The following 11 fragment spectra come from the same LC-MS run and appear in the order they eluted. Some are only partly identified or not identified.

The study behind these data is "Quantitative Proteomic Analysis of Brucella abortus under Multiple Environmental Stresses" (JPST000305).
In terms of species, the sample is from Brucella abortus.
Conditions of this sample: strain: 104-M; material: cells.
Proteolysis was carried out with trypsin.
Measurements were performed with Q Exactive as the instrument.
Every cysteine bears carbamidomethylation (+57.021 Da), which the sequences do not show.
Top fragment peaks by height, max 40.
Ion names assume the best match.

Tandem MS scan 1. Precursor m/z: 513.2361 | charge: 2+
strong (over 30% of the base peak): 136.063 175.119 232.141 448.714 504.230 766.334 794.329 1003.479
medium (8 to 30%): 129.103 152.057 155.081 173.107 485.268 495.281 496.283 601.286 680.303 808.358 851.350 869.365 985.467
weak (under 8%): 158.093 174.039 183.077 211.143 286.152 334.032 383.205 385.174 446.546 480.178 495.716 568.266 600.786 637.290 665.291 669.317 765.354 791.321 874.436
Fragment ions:
- precursor-18^2, 504.230
- y2, 232.141
- y1, 175.119
- a7, 766.334
- b7, 794.329
- b8, 851.350
- a6, 637.290
- y1-17, 158.093
- b6, 665.291
- y8, 874.436
Interpretation: EAQSLNEGR with a sodium ion in place of a proton (+21.982 Da) (unlocalised)
Reliability: highly likely, 90%

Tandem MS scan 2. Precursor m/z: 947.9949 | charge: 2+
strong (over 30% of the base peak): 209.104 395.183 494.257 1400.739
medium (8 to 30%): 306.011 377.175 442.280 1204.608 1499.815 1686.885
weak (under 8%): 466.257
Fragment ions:
- y14, 1400.739
- b2, 209.104
- b4, 494.257
- b3, 395.183
- y12, 1204.608
- y4, 442.280
- b3-18, 377.175
- y15, 1499.815
- a4, 466.257
Interpretation: HAWVPVPGEGGHIDIGPR with an M+1 precursor
Reliability: highly likely, 90%
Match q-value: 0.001; Order taken from the database: H1-A2, P5-V6, P7-D14, I15-R18

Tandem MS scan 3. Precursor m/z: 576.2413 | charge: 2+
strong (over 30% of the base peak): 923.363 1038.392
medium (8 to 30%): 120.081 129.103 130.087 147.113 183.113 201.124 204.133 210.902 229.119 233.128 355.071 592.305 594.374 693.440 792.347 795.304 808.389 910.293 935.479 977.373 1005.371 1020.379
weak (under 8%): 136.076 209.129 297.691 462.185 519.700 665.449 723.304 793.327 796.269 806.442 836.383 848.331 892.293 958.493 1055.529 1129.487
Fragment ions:
- y8, 1038.392
- y7, 923.363
- b2, 229.119
- y1-17, 130.087
- y1-18, 129.103
- a2, 201.124
- y1, 147.113
- y8-18, 1020.379
- Imm-F, 120.081
- a8, 977.373
- b8, 1005.371
- y8^2, 519.700
- y7^2, 462.185
Interpretation: IDMSEFMEK with a sodium ion in place of a proton (+21.982 Da) (unlocalised)
Reliability: less likely, 25%

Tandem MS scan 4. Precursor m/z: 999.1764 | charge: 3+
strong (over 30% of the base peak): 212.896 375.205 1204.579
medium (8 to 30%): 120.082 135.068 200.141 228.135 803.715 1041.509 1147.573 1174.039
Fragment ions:
- b3, 375.205
- y21^2, 1204.579
- b2, 228.135
- a2, 200.141
- Imm-F, 120.082
- y10, 1147.573
- y17^2, 1041.509
Interpretation: NLFIVPGATHYDLYDKPEYVDQAVAR with an M+1 precursor
Reliability: about even, 60%

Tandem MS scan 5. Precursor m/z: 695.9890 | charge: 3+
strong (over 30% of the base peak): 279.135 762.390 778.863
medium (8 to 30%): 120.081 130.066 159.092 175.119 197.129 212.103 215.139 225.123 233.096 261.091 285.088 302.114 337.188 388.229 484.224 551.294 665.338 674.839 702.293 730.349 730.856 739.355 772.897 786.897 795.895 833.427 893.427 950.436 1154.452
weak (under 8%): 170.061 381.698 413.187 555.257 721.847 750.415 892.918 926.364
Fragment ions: nothing assigned
Interpretation: no reliable match

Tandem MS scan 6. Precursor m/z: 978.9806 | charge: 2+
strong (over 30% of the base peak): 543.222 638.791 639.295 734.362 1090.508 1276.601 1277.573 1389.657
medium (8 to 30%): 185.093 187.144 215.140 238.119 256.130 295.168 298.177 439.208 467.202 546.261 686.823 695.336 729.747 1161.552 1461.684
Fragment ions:
- b8, 734.362
- int. PMGAAD, 543.222
- b14^2, 638.791
- b12, 1090.508
- b15, 1389.657
- int. TL, 215.140
- b15^2, 695.336
- b13, 1161.552
- b5, 467.202
- a5, 439.208
- b15-17^2, 686.823
- y2, 295.168
- int. TL-28, 187.144
Interpretation: ANSGHPGLPMGAADIATTLY
Reliability: highly likely, 90%
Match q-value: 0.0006; Order taken from the database: A1-H5, P6-L8, P9-A12, A16-T18, L19-Y20

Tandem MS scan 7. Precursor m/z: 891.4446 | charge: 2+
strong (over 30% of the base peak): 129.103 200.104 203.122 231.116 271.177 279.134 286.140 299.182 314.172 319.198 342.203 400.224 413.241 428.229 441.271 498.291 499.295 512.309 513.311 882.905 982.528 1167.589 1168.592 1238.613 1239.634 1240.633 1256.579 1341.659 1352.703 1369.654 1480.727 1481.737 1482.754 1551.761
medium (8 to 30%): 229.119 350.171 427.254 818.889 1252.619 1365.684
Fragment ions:
- a2, 203.122
- y1-18, 129.103
- b12, 1369.654
- y13, 1551.761
- b2, 231.116
- y12 isotope, 1481.737
- b11, 1256.579
- y12, 1480.727
- int. VAD, 286.140
- y10, 1252.619
- y11, 1365.684
Interpretation: MVADLEDAYILLHEK with a sodium ion in place of a proton (+21.982 Da); the site is not settled
Reliability: about even, 40%

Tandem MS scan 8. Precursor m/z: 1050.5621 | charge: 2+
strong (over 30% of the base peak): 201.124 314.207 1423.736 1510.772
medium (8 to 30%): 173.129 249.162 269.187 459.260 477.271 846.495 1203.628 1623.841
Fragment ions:
- b3, 314.207
- y13, 1510.772
- b2, 201.124
- y12, 1423.736
- b4, 477.271
- y14, 1623.841
- y7, 846.495
- b4-18, 459.260
- y10, 1203.628
- a2, 173.129
Interpretation: SLLYLSGYEDITIDEIKK
Reliability: highly likely, 90%
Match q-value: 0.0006; Order taken from the database: S1-L2, G7-Y8, E9-I11, T12-K18

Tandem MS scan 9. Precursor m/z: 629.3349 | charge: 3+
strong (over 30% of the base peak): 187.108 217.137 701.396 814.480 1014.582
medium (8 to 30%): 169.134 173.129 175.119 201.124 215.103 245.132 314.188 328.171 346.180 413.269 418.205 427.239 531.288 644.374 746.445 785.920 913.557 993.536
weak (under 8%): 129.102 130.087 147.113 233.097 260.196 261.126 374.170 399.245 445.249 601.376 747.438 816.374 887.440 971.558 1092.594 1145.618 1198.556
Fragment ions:
- a2, 187.108
- y8, 993.536
- b2, 215.103
- y13^2, 785.920
- y1, 147.113
- y2, 260.196
- y9, 1092.594
- y1-17, 130.087
- y1-18, 129.102
Interpretation: DVTPLMHVPQPFEILK and a sodium ion in place of a proton (+21.982 Da), position not fixed by the fragments
Reliability: about even, 40%

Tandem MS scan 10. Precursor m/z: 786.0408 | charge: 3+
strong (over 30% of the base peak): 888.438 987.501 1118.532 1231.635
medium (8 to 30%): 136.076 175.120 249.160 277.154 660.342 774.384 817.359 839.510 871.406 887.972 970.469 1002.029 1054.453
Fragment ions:
- y7, 888.438
- y8, 987.501
- y9, 1118.532
- y10, 1231.635
- a2, 249.160
- y5, 660.342
- y1, 175.120
- Imm-Y, 136.076
- y6, 774.384
- b2, 277.154
- b10, 1054.453
- y8-17, 970.469
- y7-17, 871.406
Interpretation: YLTFGDGANDALMVNNGEWLR
Reliability: highly likely, 90%
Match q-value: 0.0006; Order taken from the database: Y1-L2, T3-D10, G17-L20

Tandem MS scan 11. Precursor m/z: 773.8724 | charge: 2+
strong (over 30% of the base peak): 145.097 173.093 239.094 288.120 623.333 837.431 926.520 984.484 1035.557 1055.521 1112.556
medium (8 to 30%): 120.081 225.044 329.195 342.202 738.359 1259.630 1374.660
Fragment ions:
- y10, 1112.556
- b3, 288.120
- y7, 837.431
- y5, 623.333
- a2, 145.097
- b2, 173.093
- y6, 738.359
- y12, 1374.660
- y3, 329.195
- y11, 1259.630
- Imm-F, 120.081
Interpretation: TADFGAFVN(deam)FFGPR
Reliability: almost certain, 99%
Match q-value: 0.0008; Order taken from the database: T1-A2, G5-F7, G12-R14